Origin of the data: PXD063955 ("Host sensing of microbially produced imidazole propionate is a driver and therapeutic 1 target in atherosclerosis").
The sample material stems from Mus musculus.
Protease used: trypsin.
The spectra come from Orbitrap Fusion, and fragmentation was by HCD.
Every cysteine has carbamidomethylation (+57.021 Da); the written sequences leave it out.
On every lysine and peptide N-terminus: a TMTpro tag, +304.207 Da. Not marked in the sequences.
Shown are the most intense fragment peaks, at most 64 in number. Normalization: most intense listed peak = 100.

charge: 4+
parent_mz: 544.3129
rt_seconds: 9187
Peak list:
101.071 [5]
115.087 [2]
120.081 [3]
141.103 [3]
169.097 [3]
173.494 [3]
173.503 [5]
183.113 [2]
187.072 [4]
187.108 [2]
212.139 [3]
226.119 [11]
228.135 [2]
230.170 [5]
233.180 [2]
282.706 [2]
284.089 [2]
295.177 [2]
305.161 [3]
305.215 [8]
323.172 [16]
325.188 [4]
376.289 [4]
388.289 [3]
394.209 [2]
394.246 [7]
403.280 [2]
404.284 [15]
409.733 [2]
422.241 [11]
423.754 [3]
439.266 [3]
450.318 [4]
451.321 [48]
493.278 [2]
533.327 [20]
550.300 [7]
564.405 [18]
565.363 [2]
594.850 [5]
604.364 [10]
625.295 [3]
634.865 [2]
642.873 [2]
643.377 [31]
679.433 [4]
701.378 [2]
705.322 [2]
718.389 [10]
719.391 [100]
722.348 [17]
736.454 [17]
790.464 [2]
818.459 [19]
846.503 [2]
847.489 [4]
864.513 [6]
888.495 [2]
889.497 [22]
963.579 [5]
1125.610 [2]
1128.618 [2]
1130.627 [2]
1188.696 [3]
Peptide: VEADVAPPQVQGDLK 99%
Mods: only the fixed ones | Calculated monoisotopic mass: 2173.2240 Da | Intensity explained: 81% | Backbone bonds with an ion: 13 of 14 | Protein match: AHNAK nucleoprotein 2 (Ahnak2, A0A7N9VR94) | Observed mass: 2173.222 Da | Stretches of unproven order: P8-Q9
Assigned peaks: 101.071 immonium Q; 141.103 internal-AP-CO; 169.097 internal-AP; 187.072 internal-AD; 226.119 internal-PQ; 228.135 internal-QV; 282.706 y2++; 305.215 intact tag; 323.172 internal-PPQ; 325.188 internal-PQV; 376.289 a1; 394.209 internal-APPQ; 404.284 b1; 422.241 internal-PPQV; 423.754 y5-H2O++; 451.321 y1; 533.327 b2; 550.300 internal-PPQVQ; 564.405 y2; 594.850 y8++; 604.364 b3; 625.295 internal-PQVQGD; 634.865 y9-NH3++; 643.377 y9++; 679.433 y3; 701.378 b4-H2O; 719.391 b4; 736.454 y4; 790.464 a5; 818.459 b5; 846.503 y5-H2O; 847.489 y5-NH3; 864.513 y5; 889.497 b6; 963.579 y6; 1188.696 y8